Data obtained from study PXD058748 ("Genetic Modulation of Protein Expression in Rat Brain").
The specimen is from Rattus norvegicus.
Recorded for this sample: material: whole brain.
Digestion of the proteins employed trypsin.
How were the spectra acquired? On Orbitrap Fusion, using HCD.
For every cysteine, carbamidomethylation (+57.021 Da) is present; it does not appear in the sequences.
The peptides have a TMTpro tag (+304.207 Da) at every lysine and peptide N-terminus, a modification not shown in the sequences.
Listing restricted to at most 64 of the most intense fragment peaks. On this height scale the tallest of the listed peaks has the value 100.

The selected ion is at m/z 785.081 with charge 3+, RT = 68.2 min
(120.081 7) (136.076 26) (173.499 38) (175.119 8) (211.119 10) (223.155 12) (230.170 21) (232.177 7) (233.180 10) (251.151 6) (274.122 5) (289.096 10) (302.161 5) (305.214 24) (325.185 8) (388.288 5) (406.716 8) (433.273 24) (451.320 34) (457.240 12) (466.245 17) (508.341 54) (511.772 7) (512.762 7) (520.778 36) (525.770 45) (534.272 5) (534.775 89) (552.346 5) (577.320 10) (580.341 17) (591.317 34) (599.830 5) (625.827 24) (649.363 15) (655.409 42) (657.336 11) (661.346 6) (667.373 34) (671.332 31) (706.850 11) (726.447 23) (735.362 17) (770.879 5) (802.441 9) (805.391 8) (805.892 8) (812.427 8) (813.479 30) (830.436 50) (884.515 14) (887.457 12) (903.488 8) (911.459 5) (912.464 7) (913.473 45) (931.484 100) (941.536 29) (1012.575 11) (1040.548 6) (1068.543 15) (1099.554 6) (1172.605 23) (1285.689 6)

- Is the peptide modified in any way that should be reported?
  No modifications to list.

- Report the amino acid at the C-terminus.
  Lysine (K)

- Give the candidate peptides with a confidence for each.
  1. QFSYTHICAGASAFGK (0.99)

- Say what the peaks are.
  imm(F) (120.081); imm(Y) (136.076); int(HI-CO) (223.155); int(HI) (251.151); int(IC) (274.122); int(CAG) (289.096); tag ion (305.214); b1 (433.273); y1 (451.320); y2 (508.341); b6-H2O²⁺ (525.770); b6²⁺ (534.775); a2 (552.346); b2 (580.341); b7²⁺ (591.317); b3-H2O (649.363); y3 (655.409); b3 (667.373); b8²⁺ (671.332); b9²⁺ (706.850); y4 (726.447); b10²⁺ (735.362); b11²⁺ (770.879); a4 (802.441); b12-H2O²⁺ (805.391); b12-H2O²⁺+i (805.892); b4-H2O (812.427); y5 (813.479); b4 (830.436); y6 (884.515); y14²⁺ (887.457); a5 (903.488); b5-H2O (913.473); b5 (931.484); y7 (941.536); y8 (1012.575); a6 (1040.548); b6 (1068.543); y9 (1172.605); y10 (1285.689)

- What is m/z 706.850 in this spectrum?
  The identity of the m/z 706.850 peak is b9²⁺: the first 9 residues (QFSYTHICA), charge 2+.

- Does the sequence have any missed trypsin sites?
  The peptide contains none.

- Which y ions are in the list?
  y1, y2, y3, y4, y5, y6, y7, y8, y9, y10 and y14.

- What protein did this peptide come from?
  Electron transfer flavoprotein subunit alpha, mitochondrial (Etfa, P13803), residues 102 to 117.